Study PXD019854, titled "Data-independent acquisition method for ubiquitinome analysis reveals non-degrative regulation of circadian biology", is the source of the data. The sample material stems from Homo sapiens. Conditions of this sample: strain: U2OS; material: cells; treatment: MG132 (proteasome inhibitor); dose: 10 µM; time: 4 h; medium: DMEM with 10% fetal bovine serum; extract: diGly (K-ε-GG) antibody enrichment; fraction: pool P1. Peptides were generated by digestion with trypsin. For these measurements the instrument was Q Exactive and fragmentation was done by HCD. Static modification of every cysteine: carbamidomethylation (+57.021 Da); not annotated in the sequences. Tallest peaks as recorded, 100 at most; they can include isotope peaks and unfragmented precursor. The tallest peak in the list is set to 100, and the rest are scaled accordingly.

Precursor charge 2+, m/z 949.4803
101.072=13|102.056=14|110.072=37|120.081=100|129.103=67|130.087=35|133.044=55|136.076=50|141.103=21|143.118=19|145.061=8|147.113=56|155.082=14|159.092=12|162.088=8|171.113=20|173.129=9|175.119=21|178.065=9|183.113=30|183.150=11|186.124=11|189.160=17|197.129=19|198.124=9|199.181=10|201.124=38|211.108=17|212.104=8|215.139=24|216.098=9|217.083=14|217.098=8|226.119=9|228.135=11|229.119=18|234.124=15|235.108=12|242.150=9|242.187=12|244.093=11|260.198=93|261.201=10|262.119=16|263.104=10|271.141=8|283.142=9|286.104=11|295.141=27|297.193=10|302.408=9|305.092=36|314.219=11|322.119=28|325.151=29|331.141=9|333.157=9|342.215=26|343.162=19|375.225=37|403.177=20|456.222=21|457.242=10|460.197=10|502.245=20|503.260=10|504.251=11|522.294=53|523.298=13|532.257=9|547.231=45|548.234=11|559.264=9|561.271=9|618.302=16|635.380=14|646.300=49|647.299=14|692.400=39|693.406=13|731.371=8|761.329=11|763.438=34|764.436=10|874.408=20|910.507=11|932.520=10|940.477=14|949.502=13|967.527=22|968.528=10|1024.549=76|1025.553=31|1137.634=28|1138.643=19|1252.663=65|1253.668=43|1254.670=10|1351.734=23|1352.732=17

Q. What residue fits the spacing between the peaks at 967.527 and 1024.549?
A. Taking the difference yields 57.022, in agreement with glycine (G), residue mass 57.021.

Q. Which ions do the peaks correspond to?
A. {"120.08": "Imm-F", "129.10": "y1-H2O+", "130.09": "y1-NH3+", "133.04": "Imm-C(cam)", "143.12": "internal-LG-CO", "145.06": "b2+", "147.11": "y1+", "171.11": "internal-LG", "201.12": "internal-DL-CO", "228.14": "internal-LGG", "229.12": "internal-DL", "235.11": "internal-FD-CO", "242.15": "internal-AGL", "242.19": "y2-H2O+", "260.20": "y2+", "261.20": "y2+ isotope", "262.12": "internal-GGF", "263.10": "internal-FD", "305.09": "b3+", "314.22": "internal-K[+114.0429]V-CO", "333.16": "internal-GGFA", "342.22": "internal-K[+114.0429]V", "343.16": "internal-DLGG", "375.23": "y3+", "403.18": "internal-CK[+114.0429]", "457.24": "internal-K[+114.0429]VD", "460.20": "internal-GCK[+114.0429]", "502.25": "internal-CK[+114.0429]V", "522.29": "y4+", "523.30": "y4+ isotope", "547.23": "b4+", "548.23": "b4+ isotope", "559.26": "b10-H2O++", "618.30": "a5+", "635.38": "y5+", "646.30": "b5+", "647.30": "b5+ isotope", "692.40": "y6+", "693.41": "y6+ isotope", "761.33": "b6+", "763.44": "y7+", "764.44": "y7+ isotope", "874.41": "b7+", "910.51": "y8+", "940.48": "precursor-H2O++", "967.53": "y9+", "968.53": "y9+ isotope", "1024.55": "y10+", "1025.55": "y10+ isotope", "1137.63": "y11+", "1138.64": "y11+ isotope", "1252.66": "y12+", "1253.67": "y12+ isotope", "1254.67": "y12+ 2nd isotope", "1351.73": "y13+", "1352.73": "y13+ isotope"}

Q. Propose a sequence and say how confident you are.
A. SGCK[+114.0429]VDLGGFAGLFDLK
Match confidence: confident
Next best: n/a

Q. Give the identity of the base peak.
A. The peak at m/z 120.081 is assigned to Imm-F, which represents the immonium ion of phenylalanine.

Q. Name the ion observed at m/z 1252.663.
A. The m/z 1252.663 peak is y12+, meaning the last 12 residues (DLGGFAGLFDLK), charge 1+.

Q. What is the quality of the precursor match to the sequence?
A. Since the calculated m/z is 949.4775, the error works out to +3.0 ppm.